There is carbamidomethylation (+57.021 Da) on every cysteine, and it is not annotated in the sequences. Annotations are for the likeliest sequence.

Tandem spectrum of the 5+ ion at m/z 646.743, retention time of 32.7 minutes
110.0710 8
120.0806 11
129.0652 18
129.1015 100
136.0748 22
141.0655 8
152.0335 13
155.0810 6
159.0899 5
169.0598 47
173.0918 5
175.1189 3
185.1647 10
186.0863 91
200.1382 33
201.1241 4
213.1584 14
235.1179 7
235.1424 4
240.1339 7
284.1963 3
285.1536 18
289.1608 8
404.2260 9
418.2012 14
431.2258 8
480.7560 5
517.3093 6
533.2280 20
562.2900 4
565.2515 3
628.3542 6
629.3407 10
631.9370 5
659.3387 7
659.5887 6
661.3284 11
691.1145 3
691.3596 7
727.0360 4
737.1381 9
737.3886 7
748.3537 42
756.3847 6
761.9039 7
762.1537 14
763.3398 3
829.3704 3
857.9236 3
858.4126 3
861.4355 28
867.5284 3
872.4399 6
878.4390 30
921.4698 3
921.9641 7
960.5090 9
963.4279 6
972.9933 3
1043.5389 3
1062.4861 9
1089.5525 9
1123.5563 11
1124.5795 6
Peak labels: 175.12 = y1; 289.16 = y3; 418.20 = y4; 533.23 = y5; 661.33 = y6; 748.35 = y7; 861.44 = y8; 431.23 = y8++; 960.51 = y9; 480.76 = y9++; 1123.56 = y10; 562.29 = y10++; 857.92 = y15++; 921.96 = y16++; 1089.55 = y19++; 878.44 = y24+++; 186.09 = b2; 285.15 = b3; 169.06 = b2-NH3; 155.08 = PG internal; 185.16 = VL-CO internal; 200.14 = AK internal; 201.12 = SI internal; 213.16 = VL internal; 235.12 = PH internal; 284.20 = VLA internal; 110.07 = Imm-H; 120.08 = Imm-F; 136.07 = Imm-Y
Hits: {"GQVLAKPGSITPHTKFESEVYVLSKDEGGR": 0.99}
Mods: none
Formula: C143H229N39O46
Bond coverage: 15 of 29
Neutral mass: 3228.679 Da
Order not fixed by the main ion series: G1-Q2, L4-K6, P7-T11, P12-T14, F16-V20

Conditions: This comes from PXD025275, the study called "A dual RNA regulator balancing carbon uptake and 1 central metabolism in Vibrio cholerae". Sample source (organism): Vibrio cholerae O1 biovar El Tor str. N16961. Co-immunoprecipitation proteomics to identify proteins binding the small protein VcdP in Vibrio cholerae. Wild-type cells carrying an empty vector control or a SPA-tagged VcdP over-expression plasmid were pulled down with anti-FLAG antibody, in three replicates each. The sample: material: cell lysate immunoprecipitate; genotype: wild type with empty vector control; treatment: anti-FLAG pull-down; medium: LB; time: mid-log phase. Digestion of the proteins employed trypsin. Instrument used: Q Exactive Plus. Fragmentation used: HCD.